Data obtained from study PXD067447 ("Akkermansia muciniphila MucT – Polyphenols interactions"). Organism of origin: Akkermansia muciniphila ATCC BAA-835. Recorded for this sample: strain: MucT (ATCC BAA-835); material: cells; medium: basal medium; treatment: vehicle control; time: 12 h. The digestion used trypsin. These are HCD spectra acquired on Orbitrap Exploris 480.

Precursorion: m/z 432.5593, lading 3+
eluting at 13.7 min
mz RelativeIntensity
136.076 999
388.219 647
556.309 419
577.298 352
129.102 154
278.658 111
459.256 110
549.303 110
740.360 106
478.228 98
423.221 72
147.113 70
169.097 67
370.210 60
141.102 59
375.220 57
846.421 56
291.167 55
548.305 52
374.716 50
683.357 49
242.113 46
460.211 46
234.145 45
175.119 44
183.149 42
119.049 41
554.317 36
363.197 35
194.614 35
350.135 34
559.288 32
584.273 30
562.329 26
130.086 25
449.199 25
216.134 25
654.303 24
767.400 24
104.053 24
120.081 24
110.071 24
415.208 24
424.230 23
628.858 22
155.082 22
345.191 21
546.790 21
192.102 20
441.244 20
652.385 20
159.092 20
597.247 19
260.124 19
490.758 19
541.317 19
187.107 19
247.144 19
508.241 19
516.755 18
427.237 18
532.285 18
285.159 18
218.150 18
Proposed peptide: KYADVYPAPGSK
Assignment confidence: 99%
Modifications: none | Formula: C60H90N14O18 | Calculated monoisotopic mass: 1294.6558 Da | Protein match: Alanine--tRNA ligase (alaS, B2UKT4) | Protein positions: 287-298 | Precursor neutral mass: 1294.656 Da
Peak identities: 136.076 [immonium Y] | 388.219 [y4] | 556.309 [y6] | 577.298 [b5] | 129.102 [y1-H2O] | 278.658 [y6^2] | 459.256 [y5] | 549.303 [a5] | 740.360 [b6] | 478.228 [b4] | 147.113 [y1] | 169.097 [int PA] | 370.210 [y4-H2O] | 141.102 [int PA-CO] | 291.167 [y3] | 242.113 [int PGS] | 234.145 [y2] | 194.614 [y4^2] | 350.135 [int YAD] | 559.288 [b5-H2O] | 130.086 [y1-NH3] | 216.134 [y2-H2O] | 155.082 [int PG] | 345.191 [b3-H2O] | 441.244 [y5-H2O]